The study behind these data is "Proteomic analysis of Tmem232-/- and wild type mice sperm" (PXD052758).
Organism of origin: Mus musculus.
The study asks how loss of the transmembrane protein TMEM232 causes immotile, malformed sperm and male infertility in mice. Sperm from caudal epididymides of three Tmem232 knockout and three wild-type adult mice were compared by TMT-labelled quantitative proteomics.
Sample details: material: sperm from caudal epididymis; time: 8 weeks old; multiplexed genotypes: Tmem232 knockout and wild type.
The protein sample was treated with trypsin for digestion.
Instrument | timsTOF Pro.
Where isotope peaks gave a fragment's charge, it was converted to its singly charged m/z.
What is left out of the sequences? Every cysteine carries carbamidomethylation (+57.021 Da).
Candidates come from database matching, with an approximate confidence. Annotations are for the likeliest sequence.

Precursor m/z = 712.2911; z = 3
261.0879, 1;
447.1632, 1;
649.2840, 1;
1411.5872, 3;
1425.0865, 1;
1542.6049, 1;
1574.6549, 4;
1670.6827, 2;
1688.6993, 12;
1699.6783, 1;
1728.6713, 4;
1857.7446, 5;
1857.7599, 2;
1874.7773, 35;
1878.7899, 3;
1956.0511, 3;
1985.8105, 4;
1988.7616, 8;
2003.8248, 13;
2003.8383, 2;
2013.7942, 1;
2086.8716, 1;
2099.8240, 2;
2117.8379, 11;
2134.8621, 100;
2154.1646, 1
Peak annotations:
- y12, 1411.5872
- y13 +Y, 1574.6549
- y14 +N, 1688.6993
- y15 +W, 1874.7773
- y16 +E, 2003.8248
- b2 +ME, 261.0879
- b3 +W, 447.1632
- b16, 1988.7616
- y14-18, 1670.6827
- y15-17, 1857.7446
- y16-18, 1985.8105
- precursor, 2134.8621
Rank 1: MEWNYDAQVNAQQWADK plus a calcium ion in place of two protons (+37.947 Da), site not determined
Estimated confidence: uncertain, 40%
Measured neutral mass: 2133.851 Da